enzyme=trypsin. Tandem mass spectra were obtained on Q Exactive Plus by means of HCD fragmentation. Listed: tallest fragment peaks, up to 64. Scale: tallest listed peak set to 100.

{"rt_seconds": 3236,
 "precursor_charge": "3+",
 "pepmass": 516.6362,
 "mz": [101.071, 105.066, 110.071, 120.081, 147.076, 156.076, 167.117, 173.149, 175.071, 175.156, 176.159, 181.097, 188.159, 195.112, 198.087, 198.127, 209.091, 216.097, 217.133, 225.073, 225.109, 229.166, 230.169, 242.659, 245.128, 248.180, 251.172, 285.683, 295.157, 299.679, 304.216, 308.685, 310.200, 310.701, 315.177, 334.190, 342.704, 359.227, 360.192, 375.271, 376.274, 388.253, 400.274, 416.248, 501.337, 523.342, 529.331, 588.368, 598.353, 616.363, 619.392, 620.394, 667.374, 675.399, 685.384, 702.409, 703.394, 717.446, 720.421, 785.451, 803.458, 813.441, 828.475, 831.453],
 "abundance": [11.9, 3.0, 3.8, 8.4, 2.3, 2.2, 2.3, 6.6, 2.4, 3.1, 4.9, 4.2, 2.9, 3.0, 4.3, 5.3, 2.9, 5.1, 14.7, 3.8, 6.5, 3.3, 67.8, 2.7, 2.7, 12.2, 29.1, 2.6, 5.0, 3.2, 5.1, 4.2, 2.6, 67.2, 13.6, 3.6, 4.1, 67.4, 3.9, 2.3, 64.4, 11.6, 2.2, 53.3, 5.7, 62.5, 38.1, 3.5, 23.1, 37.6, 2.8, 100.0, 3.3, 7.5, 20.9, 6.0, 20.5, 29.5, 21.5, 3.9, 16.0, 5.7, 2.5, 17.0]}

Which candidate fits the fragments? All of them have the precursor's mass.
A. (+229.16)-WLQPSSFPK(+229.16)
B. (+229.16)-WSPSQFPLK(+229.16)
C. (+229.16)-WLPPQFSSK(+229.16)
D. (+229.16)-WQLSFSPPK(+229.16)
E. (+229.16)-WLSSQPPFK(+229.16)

Best fit: E
Matched b and y ions stand at 5 for A, 2 for B, 3 for C, 2 for D and 11 for E.

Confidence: firm
Explained peaks:
101.07: immonium Q
120.08: immonium F
147.08: internal SS-CO
167.12: internal PP-CO
175.07: internal SS
195.11: internal PP
198.09: internal SQ-H2O
216.10: internal SQ
217.13: internal PF-CO
230.17: whole tag
245.13: internal PF
310.70: y3^2
359.23: y4^2
376.27: y1
388.25: a1
416.25: b1
501.34: a2
523.34: y2
529.33: b2
588.37: a3
598.35: b3-H2O
616.36: b3
620.39: y3
675.40: a4
685.38: b4-H2O
703.39: b4
717.45: y4
803.46: a5
813.44: b5-H2O
828.48: y5-NH3
831.45: b5